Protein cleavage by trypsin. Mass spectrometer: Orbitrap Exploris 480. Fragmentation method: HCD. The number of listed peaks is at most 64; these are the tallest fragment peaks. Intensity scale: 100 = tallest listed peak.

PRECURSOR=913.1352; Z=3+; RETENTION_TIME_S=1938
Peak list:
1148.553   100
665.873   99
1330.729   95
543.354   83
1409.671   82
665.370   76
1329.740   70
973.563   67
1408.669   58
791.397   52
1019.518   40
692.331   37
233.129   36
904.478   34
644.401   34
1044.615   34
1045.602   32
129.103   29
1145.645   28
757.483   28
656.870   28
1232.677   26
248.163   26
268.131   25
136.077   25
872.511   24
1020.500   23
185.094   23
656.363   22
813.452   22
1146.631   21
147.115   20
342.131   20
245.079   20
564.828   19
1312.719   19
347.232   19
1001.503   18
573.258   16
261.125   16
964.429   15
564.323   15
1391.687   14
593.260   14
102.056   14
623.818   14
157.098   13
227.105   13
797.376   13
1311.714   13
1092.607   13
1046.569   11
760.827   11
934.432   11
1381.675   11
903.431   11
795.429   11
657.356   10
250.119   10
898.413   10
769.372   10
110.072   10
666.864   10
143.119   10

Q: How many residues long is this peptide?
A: The peptide has 25 residues.

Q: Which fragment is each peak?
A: y1 at 147.115, y2 at 248.163, y3 at 347.232, y5 at 543.354, y6 at 644.401, y7 at 757.483, y8 at 872.511, y9 at 973.563, y10 at 1044.615, y11 at 1145.645, y12 at 1232.677, y13 at 1329.740, y13++ at 665.370, y15++ at 795.429, b5 at 593.260, b6 at 692.331, b7 at 791.397, b8 at 904.478, b9 at 1019.518, b10 at 1148.553, b12 at 1408.669, y1-H2O at 129.103, y11-H2O++ at 564.323, y13-H2O at 1311.714, y13-NH3 at 1312.719, y13-H2O++ at 656.363, b2-NH3 at 227.105, b9-H2O at 1001.503, int. PS-CO at 157.098, int. PS at 185.094, int. PY-CO at 233.129, int. DE at 245.079, int. PY at 261.125, int. DEP at 342.131, int. PSTATD at 573.258, immonium E at 102.056, immonium Y at 136.077, y11-H2O++ M+1 at 564.828, y13-H2O++ M+1 at 656.870, y13++ M+1 at 665.873, b12 M+1 at 1409.671

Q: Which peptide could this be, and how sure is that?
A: KDGYEVVLDEPYPSTATDLTPVVTK (99%)

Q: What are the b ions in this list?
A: b5, b6, b7, b8, b9, b10 and b12.

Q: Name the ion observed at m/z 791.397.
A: m/z 791.397 is assigned as b7, that is, the first 7 residues (KDGYEVV), charge 1+.

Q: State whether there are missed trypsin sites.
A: Yes, 1; the enzyme did not cut after K1.